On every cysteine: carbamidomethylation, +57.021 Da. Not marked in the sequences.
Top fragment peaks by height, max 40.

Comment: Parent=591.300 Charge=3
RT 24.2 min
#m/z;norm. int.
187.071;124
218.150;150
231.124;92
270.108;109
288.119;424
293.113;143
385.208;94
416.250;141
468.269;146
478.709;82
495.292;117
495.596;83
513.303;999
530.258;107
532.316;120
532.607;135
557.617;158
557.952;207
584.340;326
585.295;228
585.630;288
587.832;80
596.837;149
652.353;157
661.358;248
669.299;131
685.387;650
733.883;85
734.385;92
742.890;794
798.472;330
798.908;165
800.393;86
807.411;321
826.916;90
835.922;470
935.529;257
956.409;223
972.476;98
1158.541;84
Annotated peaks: 218.150 is y2 | 416.250 is y4 | 513.303 is y5 | 584.340 is y6 | 685.387 is y7 | 798.472 is y8 | 935.529 is y9 | 468.269 is y9++ | 532.316 is y10++ | 596.837 is y11++ | 661.358 is y12++ | 742.890 is y13++ | 495.596 is y13+++ | 807.411 is y14++ | 835.922 is y15++ | 557.617 is y15+++ | 288.119 is b3 | 495.292 is y5-H2O | 587.832 is y11-H2O++ | 652.353 is y12-H2O++ | 733.883 is y13-H2O++ | 826.916 is y15-H2O++ | 270.108 is b3-H2O | 956.409 is b8-H2O | 478.709 is b8-H2O++ | 585.295 is prec-H2O+++ | 187.071 is GE internal | 293.113 is EY internal | 557.952 is y15+++ isotope | 585.630 is prec-H2O+++ isotope | 734.385 is y13-H2O++ isotope
Best hit: TGEYEEKHLTAPPTAK
Confidence in the match: 99%
Could also be: none
Share of listed intensity explained: 89% | Bonds covered: 13 of 15 | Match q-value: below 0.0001 | From protein: Calnexin-like protein (CTHT_0053590, G0SBH4) | Order not shown by the fragments: P13-T14, A15-K16

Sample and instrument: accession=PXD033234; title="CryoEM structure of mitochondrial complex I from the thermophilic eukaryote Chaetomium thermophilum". The sample was obtained from Thermochaetoides thermophila. Recorded for this sample: material: purified mitochondrial complex I. Digestion of the proteins employed trypsin. Setup: Orbitrap Fusion Lumos, HCD.